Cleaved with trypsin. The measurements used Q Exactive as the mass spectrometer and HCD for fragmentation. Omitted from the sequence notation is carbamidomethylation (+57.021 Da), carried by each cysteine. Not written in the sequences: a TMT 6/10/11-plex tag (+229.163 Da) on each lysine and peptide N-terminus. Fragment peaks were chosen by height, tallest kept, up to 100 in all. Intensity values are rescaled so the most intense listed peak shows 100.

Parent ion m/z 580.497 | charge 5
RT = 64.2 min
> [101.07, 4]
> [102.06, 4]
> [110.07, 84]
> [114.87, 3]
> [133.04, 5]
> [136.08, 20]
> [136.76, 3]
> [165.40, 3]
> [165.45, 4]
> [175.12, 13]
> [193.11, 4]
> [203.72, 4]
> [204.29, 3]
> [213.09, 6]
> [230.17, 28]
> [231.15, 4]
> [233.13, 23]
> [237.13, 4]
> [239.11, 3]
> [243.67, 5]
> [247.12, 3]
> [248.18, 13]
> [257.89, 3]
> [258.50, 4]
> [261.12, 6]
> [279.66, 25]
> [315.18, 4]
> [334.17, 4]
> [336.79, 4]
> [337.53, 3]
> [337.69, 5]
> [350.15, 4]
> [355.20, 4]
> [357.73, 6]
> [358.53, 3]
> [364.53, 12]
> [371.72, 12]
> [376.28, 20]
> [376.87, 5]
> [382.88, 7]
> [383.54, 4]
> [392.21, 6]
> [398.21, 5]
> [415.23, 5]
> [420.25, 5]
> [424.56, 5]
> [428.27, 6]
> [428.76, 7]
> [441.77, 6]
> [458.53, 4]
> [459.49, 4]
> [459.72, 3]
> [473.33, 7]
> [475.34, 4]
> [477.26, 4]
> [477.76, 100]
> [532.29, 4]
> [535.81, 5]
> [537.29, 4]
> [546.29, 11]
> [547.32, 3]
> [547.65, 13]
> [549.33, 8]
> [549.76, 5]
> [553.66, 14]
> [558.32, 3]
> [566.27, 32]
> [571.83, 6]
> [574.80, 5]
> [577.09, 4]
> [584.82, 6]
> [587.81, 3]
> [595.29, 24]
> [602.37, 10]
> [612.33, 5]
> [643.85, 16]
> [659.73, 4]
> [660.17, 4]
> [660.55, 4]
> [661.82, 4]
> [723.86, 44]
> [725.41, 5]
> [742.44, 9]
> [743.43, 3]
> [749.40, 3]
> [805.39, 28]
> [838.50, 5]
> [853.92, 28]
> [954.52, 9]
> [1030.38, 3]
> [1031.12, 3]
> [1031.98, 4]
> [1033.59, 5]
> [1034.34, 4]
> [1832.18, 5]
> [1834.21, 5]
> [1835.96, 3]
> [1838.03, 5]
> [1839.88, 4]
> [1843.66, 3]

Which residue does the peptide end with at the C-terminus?
Lysine [K].

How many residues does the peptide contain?
The peptide is 21 residues long.

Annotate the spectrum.
101.07 = immonium Q, 102.06 = immonium E, 110.07 = immonium H, 133.04 = immonium C(cam), 136.08 = immonium Y, 213.09 = int(PD), 230.17 = whole tag, 233.13 = int(PY-CO), 239.11 = int(HT), 261.12 = int(PY), 279.66 = b3++, 315.18 = b4++, 350.15 = int(PDH), 364.53 = b8+++, 371.72 = b5++, 376.28 = y1+, 398.21 = b9+++, 420.25 = b6++, 428.27 = y5++, 477.76 = b7++, 535.81 = y7++, 537.29 = b8-H2O++, 546.29 = b8++, 558.32 = b3+, 577.09 = p-NH3^5, 587.81 = b9-H2O++, 602.37 = y3+, 612.33 = b4-NH3+, 643.85 = y9++, 723.86 = y10++, 725.41 = b5-NH3+, 742.44 = b5+, 805.39 = y11++, 838.50 = y5-NH3+, 853.92 = y12++, 954.52 = b7+

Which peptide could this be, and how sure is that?
RGDALPDHTPYCESSQPRPEK
Match confidence: confident, 99%

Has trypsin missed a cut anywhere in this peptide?
1 skipped, after R1.